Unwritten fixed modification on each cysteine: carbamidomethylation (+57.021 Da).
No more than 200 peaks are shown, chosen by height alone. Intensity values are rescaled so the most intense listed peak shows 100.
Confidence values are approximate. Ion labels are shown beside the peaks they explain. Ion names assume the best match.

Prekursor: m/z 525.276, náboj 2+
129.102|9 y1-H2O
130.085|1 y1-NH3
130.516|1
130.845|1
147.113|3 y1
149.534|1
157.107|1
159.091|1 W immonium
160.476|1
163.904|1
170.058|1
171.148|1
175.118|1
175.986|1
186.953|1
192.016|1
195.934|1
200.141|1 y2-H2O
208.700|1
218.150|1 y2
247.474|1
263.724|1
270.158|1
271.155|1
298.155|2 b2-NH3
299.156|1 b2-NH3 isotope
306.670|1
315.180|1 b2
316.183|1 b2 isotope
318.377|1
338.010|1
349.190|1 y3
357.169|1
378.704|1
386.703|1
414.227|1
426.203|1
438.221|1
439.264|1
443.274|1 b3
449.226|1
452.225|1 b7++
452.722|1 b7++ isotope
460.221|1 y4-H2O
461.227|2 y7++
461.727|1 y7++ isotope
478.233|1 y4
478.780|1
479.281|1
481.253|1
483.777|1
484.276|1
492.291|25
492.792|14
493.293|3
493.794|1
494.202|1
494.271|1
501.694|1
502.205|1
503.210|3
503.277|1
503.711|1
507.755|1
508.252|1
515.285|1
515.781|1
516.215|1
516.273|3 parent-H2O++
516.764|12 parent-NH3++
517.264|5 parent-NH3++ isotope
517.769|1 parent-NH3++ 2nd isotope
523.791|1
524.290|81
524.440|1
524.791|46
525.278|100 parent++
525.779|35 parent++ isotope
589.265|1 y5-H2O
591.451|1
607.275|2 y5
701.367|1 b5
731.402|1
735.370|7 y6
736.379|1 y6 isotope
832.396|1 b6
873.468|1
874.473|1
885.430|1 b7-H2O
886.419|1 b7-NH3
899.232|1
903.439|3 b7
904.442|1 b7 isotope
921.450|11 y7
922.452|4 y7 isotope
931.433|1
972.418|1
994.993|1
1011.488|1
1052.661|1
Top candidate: KWKEEMAK
Confidence: secure, 99%
Other possibilities: none
Mods: none
Molecular formula: C47H76N12O13S
Theoretical neutral mass: 1048.5376 Da
Explained intensity: 52%
Cleavages seen: 7 of 7
From protein: Pre-mRNA-splicing factor cwf4 (cwf4, P87312)
Location: 662-669
Observed mass: 1048.537 Da

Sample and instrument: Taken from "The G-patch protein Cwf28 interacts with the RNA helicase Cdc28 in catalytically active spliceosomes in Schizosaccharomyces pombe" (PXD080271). This one is from Schizosaccharomyces pombe. The sample: strain: h- cwf28-TAP::KanMX4; genotype: Cwf28 C-terminally TAP-tagged; material: tandem affinity purification eluate from cells; treatment: bait: Cwf28-TAP; medium: YE + 5S, 32 °C; extract: tandem affinity purification, tryptic digest. Protease: trypsin. MS2 spectra: HCD, acquired on LTQ Orbitrap Elite.